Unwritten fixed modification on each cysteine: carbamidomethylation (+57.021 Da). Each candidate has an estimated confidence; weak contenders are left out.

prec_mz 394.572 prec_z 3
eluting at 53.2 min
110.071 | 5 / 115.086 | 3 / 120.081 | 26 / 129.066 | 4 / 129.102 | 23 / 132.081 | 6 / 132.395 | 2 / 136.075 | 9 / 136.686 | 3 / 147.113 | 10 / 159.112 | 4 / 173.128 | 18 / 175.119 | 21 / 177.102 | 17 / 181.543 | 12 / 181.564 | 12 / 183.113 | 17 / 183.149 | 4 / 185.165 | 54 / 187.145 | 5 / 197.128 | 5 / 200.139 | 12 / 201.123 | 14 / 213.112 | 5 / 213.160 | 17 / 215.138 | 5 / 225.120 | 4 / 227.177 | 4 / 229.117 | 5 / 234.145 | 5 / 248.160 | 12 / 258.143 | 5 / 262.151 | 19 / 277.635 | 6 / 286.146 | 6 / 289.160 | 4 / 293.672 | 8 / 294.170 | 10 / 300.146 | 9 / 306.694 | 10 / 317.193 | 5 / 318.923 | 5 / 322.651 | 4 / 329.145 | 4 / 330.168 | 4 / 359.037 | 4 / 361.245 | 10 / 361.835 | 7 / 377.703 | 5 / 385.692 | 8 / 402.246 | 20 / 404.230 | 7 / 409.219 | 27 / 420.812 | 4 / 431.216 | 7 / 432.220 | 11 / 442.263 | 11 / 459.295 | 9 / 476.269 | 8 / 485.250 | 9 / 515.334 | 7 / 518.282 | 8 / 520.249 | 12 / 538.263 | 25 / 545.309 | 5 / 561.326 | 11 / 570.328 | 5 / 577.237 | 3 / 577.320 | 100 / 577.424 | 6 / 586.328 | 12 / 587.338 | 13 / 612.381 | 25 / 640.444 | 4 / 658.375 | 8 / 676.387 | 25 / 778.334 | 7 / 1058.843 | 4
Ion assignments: y1 (175.119) | b2 (258.143) | y2 (289.160) | y5++ (306.694) | y3 (402.246) | b4 (442.263) | y4 (515.334) | b5 (570.328) | y5 (612.381)
Best hit: KEALQPLINR
How sure: probable
Modified residues: none
Elemental formula: C52H92N16O15
Monoisotopic mass: 1180.6928 Da
Share of listed intensity explained: 12%
Cleavages seen: 7 of 9
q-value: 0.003
Protein match: Dedicator of cytokinesis protein 7 (Dock7, Q8R1A4)
Species: Mus musculus
Residues the ladder does not order: K1-E2, A3-L4

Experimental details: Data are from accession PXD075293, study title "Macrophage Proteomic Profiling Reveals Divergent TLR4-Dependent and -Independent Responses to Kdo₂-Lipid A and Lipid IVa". The specimen is from Mus musculus. Sample details: strain: immortalized bone-marrow-derived macrophages (iBMDM); material: cells; genotype: wild type; treatment: Pam3CSK4 priming then transfected Kdo2-lipid A (double stimulation); time: 6 h priming then 24 h transfection. The digest was prepared with trypsin. These are HCD spectra acquired on LTQ Orbitrap Elite.